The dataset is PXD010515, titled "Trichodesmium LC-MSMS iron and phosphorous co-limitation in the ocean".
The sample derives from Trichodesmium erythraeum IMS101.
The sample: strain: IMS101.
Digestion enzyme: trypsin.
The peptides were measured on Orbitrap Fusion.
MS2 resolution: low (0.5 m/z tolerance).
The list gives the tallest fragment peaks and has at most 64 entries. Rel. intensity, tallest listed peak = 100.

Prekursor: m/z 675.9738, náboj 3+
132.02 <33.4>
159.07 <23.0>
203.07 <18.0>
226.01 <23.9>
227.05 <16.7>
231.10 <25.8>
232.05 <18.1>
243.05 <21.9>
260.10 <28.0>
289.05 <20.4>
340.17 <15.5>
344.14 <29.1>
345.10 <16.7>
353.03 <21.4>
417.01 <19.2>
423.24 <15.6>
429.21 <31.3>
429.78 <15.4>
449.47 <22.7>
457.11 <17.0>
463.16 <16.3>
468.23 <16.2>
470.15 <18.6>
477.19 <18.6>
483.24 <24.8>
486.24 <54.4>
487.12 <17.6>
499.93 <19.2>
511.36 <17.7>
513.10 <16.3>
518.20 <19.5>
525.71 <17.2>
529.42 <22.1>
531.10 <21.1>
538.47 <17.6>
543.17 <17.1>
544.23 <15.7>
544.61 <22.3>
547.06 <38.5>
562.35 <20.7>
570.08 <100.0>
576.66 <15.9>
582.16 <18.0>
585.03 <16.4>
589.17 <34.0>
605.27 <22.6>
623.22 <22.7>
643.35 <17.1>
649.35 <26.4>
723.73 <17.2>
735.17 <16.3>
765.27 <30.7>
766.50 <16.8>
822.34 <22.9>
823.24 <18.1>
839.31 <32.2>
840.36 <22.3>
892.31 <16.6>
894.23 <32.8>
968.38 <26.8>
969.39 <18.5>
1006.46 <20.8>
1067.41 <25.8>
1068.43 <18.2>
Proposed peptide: NQWNC(cam)QQVESEHPELK
Certainty: 0.99
PTMs: carbamidomethylation on C5
Calculated mass: 2024.9010 Da
Matched intensity: 34%
Bonds covered: 9 of 15
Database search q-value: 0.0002
Protein match: Peptide chain release factor 3 (prfC, Q110K2)
Organism: Trichodesmium erythraeum
Precursor neutral mass: 2024.900 Da
Order taken from the database: N1-Q2, C5-Q7, S10-E11, P13-E14, L15-K16
Labelled peaks:
imm W 159.07
b2-NH3 226.01
b2 243.05
y2 260.10
b3 429.21
y4-H2O 468.23
y4 486.24
y4 M+1 487.12
b4 543.17
y10-H2O++ or y14-H2O+++ 589.17
y5-H2O 605.27
y5 623.22
y7-NH3 822.34
y7 839.31
y7 M+1 840.36
y14++ 892.31
y8 968.38
y8 M+1 969.39
y9 1067.41
y9 M+1 1068.43